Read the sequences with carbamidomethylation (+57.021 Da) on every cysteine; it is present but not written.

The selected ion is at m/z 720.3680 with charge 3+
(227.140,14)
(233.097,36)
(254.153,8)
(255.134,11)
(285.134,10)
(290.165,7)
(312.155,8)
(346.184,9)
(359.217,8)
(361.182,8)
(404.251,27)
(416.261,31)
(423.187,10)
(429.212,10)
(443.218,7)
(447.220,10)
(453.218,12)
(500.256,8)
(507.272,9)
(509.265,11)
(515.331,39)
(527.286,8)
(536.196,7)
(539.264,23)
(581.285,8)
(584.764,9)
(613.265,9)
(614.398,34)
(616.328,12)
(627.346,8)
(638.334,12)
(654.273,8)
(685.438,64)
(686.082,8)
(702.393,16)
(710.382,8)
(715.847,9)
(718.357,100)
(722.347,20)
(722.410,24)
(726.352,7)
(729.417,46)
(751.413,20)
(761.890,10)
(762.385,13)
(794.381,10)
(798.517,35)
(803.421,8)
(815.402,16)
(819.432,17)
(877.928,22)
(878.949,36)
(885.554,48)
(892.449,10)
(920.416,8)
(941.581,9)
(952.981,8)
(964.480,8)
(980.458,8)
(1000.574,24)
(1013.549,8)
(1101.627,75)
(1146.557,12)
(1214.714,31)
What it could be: {"[Delta:H(2)C(2)]-DLFHVLEHEFHPLDLGSK": 0.35}
Measured neutral mass: 2158.082 Da
Fragment ions:
y4	404.25
y7	729.42
y9	1013.55
y9²⁺	507.27
y16²⁺	952.98
b2	255.13
b4	539.26
b5	638.33
b6	751.41
b8²⁺	509.27
b9	1146.56
b11²⁺	715.85
b8-H2O²⁺	500.26
a2	227.14

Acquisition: The sample under study is from Arabidopsis thaliana. The enzyme used for digestion was trypsin. The experiment used maXis as its mass spectrometer.